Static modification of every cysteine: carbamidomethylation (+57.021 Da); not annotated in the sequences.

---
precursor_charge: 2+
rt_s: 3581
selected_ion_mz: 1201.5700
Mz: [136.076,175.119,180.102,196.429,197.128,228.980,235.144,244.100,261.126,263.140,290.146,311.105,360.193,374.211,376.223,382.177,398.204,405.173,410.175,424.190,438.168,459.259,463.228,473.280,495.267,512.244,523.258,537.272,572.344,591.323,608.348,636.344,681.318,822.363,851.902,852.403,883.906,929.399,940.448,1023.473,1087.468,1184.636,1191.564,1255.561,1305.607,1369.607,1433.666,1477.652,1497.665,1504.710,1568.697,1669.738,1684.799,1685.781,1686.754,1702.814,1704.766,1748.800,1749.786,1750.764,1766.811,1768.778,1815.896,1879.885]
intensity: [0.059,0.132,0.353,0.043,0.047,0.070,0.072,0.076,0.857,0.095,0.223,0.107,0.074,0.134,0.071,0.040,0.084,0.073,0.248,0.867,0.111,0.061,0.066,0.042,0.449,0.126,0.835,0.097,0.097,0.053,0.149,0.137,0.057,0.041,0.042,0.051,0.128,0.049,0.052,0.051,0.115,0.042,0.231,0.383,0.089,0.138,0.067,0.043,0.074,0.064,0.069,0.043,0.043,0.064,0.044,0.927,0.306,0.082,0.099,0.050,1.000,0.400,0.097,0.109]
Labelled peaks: y1 at 175.119, y2 at 290.146, y3 at 405.173, y5 at 681.318, y7 at 929.399, y9 at 1087.468, y11 at 1255.561, y12 at 1369.607, y13 at 1497.665, y14 at 1568.697, y15 at 1669.738, y16 at 1766.811, y16²⁺ at 883.906, y17 at 1879.885, y17²⁺ at 940.448, b2 at 261.126, b3 at 424.190, b4 at 523.258, b5 at 636.344, y9-CH4SO at 1023.473, y11-CH4SO at 1191.564, y12-CH4SO at 1305.607, y13-CH4SO at 1433.666, y14-CH4SO at 1504.710, y16-H2O at 1748.800, y16-NH3 at 1749.786, y16-CH4SO²⁺ at 851.902, y17-CH4SO at 1815.896, b2-CH4SO at 197.128, b3-CH4SO at 360.193, b4-CH4SO at 459.259, b5-CH4SO at 572.344, a4 at 495.267, a5 at 608.348, internal YV-CO at 235.144, internal YV at 263.140, internal M[+15.9949]Y at 311.105, internal YVI at 376.223, internal PTAQ at 398.204, internal M[+15.9949]YV at 410.175, internal PTAQN at 512.244, Y immonium at 136.076, y16-CH4SO²⁺ 13C at 852.403
Peptide matches:
#1 LM[+15.9949]YVIPTAQNPAGTTM[+15.9949]YLDDR - 99%
Modifications: oxidation on M2 and oxidation on M16
Formula: C104H164N26O35S2
Theoretical neutral mass: 2401.1294 Da
Matched intensity: 72%
Cleavages seen: 15 of 20
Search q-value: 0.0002
Order taken from the database: L1-M2, P11-A12, G13-T14, T15-M16, Y17-L18

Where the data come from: Experimental condition: organism: Metallosphaera javensis and Candidatus Micrarchaeota ARM-1; material: whole cells; treatment: co-culture with symbiont ARM-1. Cleaved with trypsin. Acquisition details: instrument Orbitrap Exploris 480, fragmentation HCD.